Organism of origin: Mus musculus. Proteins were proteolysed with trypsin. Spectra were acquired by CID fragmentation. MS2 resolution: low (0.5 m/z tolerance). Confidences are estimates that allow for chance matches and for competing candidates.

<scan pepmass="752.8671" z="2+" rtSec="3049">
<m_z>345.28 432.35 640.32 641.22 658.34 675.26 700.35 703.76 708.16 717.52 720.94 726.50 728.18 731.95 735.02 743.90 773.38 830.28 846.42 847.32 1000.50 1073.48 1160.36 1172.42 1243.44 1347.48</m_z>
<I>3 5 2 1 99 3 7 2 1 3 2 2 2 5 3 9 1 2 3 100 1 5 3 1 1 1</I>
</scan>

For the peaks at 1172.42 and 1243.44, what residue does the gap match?
Observed difference: 71.02. Matching residue: alanine (A). Residue mass: 71.04.

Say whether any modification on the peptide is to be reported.
Yes. Present: a TMT 6/10/11-plex tag on the N-terminus and carbamidomethylation on C2.

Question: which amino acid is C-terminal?
Arginine (R).

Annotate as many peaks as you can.
432.35,y4
658.34,y6 +PE
830.28,y8 +GD
1160.36,y11 +C[Carbamidomethyl]GL
345.28,b1 +[TMT6plex]-D
675.26,b4 +C[Carbamidomethyl]GL
847.32,b6 +GD
1073.48,b8 +PE
1172.42,b9 +V
1243.44,b10 +A
640.32,y6-H2O
743.90,precursor-H2O^2+

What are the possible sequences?
[TMT6plex]-DC[Carbamidomethyl]GLGDPEVASR 99%

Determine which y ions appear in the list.
y4, y6, y8 and y11.

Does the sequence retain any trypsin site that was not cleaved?
Count: 0.